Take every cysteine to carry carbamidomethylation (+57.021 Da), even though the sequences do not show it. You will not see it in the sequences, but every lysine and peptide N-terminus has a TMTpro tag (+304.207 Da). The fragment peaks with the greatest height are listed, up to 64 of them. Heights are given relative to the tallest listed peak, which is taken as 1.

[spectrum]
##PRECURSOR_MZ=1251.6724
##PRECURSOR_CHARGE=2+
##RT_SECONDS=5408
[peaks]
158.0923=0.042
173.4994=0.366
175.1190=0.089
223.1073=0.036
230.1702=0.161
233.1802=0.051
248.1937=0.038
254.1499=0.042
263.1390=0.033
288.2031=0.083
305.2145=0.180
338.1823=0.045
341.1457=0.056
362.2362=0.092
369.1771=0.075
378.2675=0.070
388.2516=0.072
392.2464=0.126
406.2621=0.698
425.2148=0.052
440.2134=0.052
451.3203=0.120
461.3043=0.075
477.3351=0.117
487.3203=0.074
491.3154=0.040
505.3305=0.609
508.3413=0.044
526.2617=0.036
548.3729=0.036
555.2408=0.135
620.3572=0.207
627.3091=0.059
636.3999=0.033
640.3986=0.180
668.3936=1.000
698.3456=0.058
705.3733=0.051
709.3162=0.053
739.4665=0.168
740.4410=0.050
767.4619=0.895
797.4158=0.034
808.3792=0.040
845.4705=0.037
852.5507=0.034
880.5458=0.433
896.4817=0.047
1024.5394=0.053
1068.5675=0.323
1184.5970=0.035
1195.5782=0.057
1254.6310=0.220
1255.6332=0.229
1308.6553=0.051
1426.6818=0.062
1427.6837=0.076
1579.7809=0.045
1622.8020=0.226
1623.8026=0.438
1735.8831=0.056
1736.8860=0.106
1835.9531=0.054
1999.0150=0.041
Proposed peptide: TVYVLPVGDADATVVATTSYR (very high, 99%)
Mass error: -1.4 ppm | Observed mass: 2501.330 Da | Residues whose order the peaks leave open: P6-V7, G8-D9, A10-D11, A12-T13
Fragment annotation:
y1-NH3: 158.0923
y1: 175.1190
int(PVG): 254.1499
int(VY): 263.1390
intact tag: 305.2145
y2: 338.1823
int(PVGD): 369.1771
a1: 378.2675
b1: 406.2621
y3: 425.2148
int(PVGDA): 440.2134
a2: 477.3351
b2-H2O: 487.3203
b2: 505.3305
y4: 526.2617
int(PVGDAD): 555.2408
y5: 627.3091
a3: 640.3986
b3: 668.3936
y6: 698.3456
a4: 739.4665
b4: 767.4619
y7: 797.4158
a5: 852.5507
b5: 880.5458
y8: 896.4817
y10: 1068.5675
y12: 1254.6310
y12 13C: 1255.6332
y14: 1426.6818
y14 13C: 1427.6837
y16: 1622.8020
y16 13C: 1623.8026
y17: 1735.8831
y17 13C: 1736.8860

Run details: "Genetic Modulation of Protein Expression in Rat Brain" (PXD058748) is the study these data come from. Derived from Rattus norvegicus. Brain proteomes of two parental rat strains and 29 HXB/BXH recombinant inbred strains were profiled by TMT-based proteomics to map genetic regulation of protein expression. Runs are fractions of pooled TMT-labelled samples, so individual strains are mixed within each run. For digestion, trypsin was used. Acquisition details: instrument Orbitrap Fusion, fragmentation HCD.